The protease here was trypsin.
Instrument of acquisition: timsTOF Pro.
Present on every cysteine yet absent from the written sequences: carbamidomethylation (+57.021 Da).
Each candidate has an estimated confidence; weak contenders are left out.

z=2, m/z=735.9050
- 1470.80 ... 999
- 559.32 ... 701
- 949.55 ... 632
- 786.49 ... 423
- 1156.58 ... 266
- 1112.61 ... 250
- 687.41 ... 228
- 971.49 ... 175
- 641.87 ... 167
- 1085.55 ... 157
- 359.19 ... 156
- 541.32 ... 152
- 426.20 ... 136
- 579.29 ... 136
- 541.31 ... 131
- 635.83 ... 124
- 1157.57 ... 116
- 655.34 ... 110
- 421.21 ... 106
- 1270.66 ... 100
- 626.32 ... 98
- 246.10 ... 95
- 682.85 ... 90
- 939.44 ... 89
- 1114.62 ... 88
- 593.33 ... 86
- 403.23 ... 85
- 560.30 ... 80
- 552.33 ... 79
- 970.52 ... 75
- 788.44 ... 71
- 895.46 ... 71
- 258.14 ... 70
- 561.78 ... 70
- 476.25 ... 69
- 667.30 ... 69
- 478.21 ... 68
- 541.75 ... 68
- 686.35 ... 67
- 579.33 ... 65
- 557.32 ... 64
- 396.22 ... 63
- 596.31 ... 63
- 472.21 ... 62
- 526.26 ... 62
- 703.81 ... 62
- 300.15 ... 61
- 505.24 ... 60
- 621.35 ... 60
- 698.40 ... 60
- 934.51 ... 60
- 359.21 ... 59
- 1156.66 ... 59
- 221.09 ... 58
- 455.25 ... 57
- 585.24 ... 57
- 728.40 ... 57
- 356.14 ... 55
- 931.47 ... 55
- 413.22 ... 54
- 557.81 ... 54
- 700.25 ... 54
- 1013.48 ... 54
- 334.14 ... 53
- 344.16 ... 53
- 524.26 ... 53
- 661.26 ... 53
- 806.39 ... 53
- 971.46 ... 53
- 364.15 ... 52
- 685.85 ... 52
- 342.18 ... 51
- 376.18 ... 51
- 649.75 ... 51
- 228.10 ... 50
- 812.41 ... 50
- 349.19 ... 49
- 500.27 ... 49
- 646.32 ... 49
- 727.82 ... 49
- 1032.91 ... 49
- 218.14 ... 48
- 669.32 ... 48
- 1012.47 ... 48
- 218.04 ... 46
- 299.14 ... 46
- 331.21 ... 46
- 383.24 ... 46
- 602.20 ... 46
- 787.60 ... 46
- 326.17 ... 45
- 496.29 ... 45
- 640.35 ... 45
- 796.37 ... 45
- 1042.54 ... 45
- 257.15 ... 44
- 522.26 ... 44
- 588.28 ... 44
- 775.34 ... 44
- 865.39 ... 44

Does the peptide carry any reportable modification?
None.

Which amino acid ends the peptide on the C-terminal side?
K = lysine.

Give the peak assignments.
349.19: y3+, 559.32: y5+, 687.41: y6+, 786.49: y7+, 949.55: y8+, 1112.61: y9+, 641.87: y11++, 359.19: b4+, 522.26: b5+, 228.10: b3-H2O+, 667.30: b6-H2O+, 895.46: b8-NH3+, 1470.80: precursor+, 342.18: int. PLM, 413.22: int. PLMA, 421.21: int. SGLY, 426.20: int. YYV

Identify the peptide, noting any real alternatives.
TSGLYYVKPLMAK (99%)

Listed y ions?
y3, y5, y6, y7, y8, y9 and y11.

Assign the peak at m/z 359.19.
The identity of the m/z 359.19 peak is b4+: the first 4 residues (TSGL), charge 1+.

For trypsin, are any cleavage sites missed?
It has none.